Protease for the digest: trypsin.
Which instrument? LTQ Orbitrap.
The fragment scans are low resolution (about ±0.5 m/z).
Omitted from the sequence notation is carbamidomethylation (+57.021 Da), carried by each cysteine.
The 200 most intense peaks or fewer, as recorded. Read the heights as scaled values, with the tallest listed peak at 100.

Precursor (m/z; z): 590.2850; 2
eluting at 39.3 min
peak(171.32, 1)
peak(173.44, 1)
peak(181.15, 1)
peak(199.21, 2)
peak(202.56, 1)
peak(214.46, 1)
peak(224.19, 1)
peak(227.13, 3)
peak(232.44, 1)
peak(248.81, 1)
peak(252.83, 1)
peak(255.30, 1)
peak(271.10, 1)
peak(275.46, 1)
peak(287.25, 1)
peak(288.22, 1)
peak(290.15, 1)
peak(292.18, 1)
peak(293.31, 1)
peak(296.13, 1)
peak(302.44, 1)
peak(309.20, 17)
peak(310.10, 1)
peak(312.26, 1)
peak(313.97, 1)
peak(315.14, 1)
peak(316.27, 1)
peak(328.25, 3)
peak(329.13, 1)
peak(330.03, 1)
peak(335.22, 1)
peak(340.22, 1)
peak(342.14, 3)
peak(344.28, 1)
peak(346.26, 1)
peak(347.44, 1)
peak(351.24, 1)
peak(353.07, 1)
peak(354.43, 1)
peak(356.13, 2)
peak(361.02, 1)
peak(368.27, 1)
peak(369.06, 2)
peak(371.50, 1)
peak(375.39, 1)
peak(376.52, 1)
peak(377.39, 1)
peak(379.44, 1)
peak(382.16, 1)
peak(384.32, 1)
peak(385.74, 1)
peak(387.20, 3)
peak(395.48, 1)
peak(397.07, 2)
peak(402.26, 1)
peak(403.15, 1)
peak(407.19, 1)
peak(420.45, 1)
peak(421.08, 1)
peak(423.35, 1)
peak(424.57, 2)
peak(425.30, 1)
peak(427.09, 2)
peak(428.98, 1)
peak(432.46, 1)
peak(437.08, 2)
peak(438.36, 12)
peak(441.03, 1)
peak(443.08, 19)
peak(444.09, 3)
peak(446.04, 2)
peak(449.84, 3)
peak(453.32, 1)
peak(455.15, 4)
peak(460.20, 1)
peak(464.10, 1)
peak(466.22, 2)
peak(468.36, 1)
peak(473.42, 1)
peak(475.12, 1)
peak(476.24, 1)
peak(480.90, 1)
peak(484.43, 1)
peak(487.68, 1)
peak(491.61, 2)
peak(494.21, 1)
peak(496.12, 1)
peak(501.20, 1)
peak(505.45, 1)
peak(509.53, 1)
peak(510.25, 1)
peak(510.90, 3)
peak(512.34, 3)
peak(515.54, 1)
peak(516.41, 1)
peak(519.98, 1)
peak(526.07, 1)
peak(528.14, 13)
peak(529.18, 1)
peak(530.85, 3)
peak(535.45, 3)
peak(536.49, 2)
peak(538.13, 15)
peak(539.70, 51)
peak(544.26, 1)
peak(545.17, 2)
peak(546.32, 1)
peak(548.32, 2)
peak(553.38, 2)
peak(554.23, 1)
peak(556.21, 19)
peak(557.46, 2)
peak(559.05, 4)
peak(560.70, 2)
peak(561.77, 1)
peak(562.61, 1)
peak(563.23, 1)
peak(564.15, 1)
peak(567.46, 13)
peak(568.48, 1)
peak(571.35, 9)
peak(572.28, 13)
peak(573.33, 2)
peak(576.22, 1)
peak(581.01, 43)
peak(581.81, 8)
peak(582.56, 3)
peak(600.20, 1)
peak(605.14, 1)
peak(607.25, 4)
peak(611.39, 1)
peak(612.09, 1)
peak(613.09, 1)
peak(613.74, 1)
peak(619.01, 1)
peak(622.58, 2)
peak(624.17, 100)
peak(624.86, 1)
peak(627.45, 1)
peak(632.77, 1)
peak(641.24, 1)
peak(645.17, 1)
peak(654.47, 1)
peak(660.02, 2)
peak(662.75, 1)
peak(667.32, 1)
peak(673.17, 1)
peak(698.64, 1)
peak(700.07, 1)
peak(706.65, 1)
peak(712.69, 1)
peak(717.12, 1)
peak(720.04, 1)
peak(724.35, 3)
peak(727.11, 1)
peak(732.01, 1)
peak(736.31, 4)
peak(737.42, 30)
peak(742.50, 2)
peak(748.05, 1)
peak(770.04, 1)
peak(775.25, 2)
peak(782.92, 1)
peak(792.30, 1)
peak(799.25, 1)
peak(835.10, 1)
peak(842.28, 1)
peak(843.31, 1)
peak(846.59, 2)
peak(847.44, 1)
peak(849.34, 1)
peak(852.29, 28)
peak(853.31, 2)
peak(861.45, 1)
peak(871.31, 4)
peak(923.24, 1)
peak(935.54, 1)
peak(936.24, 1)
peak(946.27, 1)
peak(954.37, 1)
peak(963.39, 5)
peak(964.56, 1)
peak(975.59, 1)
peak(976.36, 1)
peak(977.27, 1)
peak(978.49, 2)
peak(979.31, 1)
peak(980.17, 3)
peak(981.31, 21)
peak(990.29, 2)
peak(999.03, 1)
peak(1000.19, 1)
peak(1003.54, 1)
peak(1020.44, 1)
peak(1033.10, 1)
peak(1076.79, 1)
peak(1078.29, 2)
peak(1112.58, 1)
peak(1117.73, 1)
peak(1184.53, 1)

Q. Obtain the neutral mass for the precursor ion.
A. 1178.555 Da. Working: subtract the proton mass 1.00728 from the m/z, then multiply by 2.

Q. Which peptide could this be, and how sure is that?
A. TPEDIGEEQR[Label:13C(6)] (0.99)

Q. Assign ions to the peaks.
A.
m/z 309.20: y2+
m/z 438.36: y3+
m/z 567.46: y4+
m/z 624.17: y5+
m/z 737.42: y6+
m/z 852.29: y7+
m/z 981.31: y8+
m/z 539.70: y9++
m/z 199.21: b2+
m/z 328.25: b3+
m/z 443.08: b4+
m/z 556.21: b5+
m/z 871.31: b8+
m/z 607.25: y5-NH3+
m/z 963.39: y8-H2O+
m/z 538.13: b5-H2O+
m/z 724.35: b7-H2O+
m/z 528.14: a5+
m/z 581.01: p-H2O++
m/z 444.09: b4+ iso1
m/z 568.48: y4+ iso1
m/z 853.31: y7+ iso1
m/z 964.56: y8-H2O+ iso1

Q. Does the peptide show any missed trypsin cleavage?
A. No, none.

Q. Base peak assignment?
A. m/z 624.17 is assigned as y5+, that is, the last 5 residues (GEEQR), charge 1+.